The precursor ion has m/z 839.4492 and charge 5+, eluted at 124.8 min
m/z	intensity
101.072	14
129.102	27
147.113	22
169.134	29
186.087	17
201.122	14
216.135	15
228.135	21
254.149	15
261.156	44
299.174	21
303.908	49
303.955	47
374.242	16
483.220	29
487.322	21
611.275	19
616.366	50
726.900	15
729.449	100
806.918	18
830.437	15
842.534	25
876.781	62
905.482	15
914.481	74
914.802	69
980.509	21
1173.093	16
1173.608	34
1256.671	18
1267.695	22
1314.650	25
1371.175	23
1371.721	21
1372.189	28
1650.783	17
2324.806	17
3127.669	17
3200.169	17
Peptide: SKESDIMTTN[Deamidated]GVIHVVDKLLYPADIPVGNDQLLELLNK
Probability: 0.60
Alternatives: something unlisted, probability 0.40
Measured neutral mass: 4192.210 Da
Annotation:
y6: 729.45
b25(3+): 914.48
b24(3+): 876.78
y5: 616.37
y2: 261.16
internal PVGND: 483.22
y1-18: 129.10
y7: 842.53
b24(2+): 1314.65
y1: 147.11
y4: 487.32
internal LN: 228.14
internal PVGNDQ: 611.28
y11: 1256.67
y3: 374.24
b21(2+): 1173.09
y13(2+): 726.90
b2: 216.14
internal PVG: 254.15
Imm-Q: 101.07

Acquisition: The sample comes from Mus musculus. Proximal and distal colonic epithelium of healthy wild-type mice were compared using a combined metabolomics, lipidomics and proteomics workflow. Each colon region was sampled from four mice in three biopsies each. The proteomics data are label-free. Recorded for this sample: genotype: wild type; health: healthy. Cleaved with trypsin. Note that the data were acquired on Q Exactive HF-X with HCD fragmentation.